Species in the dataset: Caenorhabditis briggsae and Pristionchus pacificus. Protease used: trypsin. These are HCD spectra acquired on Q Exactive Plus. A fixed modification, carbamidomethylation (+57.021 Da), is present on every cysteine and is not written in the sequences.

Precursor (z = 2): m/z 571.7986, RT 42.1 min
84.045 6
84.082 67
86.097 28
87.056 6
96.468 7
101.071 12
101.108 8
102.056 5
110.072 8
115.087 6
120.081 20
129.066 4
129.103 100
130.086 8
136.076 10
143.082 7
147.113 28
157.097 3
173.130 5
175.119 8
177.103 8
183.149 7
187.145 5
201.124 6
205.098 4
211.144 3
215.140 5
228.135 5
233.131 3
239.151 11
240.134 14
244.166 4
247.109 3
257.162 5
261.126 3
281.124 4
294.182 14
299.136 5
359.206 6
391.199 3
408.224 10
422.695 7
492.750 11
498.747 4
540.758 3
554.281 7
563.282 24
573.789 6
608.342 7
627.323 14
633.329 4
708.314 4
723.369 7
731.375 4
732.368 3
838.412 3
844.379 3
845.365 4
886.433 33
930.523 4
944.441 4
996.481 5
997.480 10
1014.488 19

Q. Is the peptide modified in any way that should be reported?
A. No modification to report.

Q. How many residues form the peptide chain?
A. A total of 9 residues.

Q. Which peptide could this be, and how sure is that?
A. {"KQYDSINFK": 0.99}

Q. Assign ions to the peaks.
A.
147.11,y1 +K
294.18,y2 +F
408.22,y3 +N
608.34,y5 +SI
723.37,y6 +D
886.43,y7 +Y
1014.49,y8 +Q
257.16,b2 +KQ
996.48,b8
498.75,b8^2+
129.10,y1-H2O
130.09,y1-NH3
391.20,y3-NH3
239.15,b2-H2O
240.13,b2-NH3
101.11,a1
563.28,precursor-NH3^2+
173.13,int(SI-CO)
201.12,int(SI)
228.14,int(IN)
84.05,immonium Q-NH3
84.08,immonium K-NH3
86.10,immonium L/I
87.06,immonium N
101.07,immonium Q
120.08,immonium F
136.08,immonium Y